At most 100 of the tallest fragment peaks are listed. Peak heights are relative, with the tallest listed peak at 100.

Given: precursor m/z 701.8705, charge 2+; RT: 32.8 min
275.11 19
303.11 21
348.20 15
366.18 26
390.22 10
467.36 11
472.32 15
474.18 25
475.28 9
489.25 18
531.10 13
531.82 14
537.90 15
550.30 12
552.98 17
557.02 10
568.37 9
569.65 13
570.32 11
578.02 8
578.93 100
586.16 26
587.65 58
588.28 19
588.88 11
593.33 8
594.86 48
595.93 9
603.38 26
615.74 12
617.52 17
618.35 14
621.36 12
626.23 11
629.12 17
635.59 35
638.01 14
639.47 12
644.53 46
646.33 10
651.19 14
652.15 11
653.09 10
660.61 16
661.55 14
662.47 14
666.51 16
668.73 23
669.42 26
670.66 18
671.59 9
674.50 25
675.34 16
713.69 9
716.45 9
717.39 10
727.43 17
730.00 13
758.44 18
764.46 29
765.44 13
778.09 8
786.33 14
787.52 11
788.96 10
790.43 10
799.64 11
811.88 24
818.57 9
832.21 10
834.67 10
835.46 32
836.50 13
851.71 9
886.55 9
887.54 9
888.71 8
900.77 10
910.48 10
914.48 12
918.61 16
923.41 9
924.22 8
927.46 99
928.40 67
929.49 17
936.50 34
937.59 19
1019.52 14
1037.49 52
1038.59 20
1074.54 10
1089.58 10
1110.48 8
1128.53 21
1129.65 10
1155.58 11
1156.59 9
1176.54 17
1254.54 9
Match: DLHTTAFKVDAGK, probability 0.99
Modifications: none
Bonds covered: 10 of 12
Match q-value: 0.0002
Order not shown by the fragments: A11-K13
Marked peaks:
275.11: y3
390.22: y4
489.25: y5
764.46: y7
835.46: y8
936.50: y9
1037.49: y10
587.65: y11^2+
644.53: y12^2+
366.18: b3
568.37: b5
786.33: b7
914.48: b8
1128.53: b10
1019.52: y10-H2O
578.93: y11-H2O^2+
348.20: b3-H2O
550.30: b5-H2O
765.44: y7 isotope
836.50: y8 isotope
937.59: y9 isotope
1038.59: y10 isotope
1129.65: b10 isotope

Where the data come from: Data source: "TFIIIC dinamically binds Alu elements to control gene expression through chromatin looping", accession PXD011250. The sample was prepared from Homo sapiens. Proteins were subjected to digestion with trypsin. Fragmentation was carried out by CID, with LTQ Orbitrap Velos as the instrument. Fragments were measured at unit resolution, so match them within 0.5 m/z.